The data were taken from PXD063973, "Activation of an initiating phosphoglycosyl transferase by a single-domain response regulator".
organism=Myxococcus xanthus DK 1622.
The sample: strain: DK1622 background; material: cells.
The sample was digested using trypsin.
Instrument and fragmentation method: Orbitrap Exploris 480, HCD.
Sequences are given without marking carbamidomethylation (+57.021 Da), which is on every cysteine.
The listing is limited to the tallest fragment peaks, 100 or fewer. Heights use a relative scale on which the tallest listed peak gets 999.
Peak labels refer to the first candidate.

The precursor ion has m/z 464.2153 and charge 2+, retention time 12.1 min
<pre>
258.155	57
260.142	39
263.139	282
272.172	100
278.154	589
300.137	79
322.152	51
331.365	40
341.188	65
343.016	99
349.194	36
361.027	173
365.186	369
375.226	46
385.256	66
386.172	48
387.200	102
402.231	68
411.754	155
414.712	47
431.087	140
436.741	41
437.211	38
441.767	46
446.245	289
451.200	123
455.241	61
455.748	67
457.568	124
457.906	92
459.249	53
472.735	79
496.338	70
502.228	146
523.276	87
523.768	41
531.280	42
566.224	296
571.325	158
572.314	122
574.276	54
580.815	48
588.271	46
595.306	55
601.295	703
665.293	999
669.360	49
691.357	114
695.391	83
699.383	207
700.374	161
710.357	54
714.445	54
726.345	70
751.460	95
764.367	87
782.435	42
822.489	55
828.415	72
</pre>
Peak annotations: 322.152 y(2) +M(ox)R | 451.200 y(3) +E | 566.224 y(4) +D | 665.293 y(5) +V | 764.367 y(6) +V | 263.139 b(2) +YV | 258.155 y(2)-CH4SO | 387.200 y(3)-CH4SO | 502.228 y(4)-CH4SO | 601.295 y(5)-CH4SO | 588.271 b(5)-H2O
Proposed peptide: YVVDEM(ox)R
Est. probability: 99%
Competing matches: -
PTMs: oxidation on M6 | Theoretical neutral mass: 926.4168 Da | Share of listed intensity explained: 38% | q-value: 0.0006 | Protein: Phosphoglucosamine mutase (glmM, Q1D498) | Protein positions: 321-327 | Taxon: Myxococcus xanthus | Observed mass: 926.416 Da | Residues the ladder does not order: M6-R7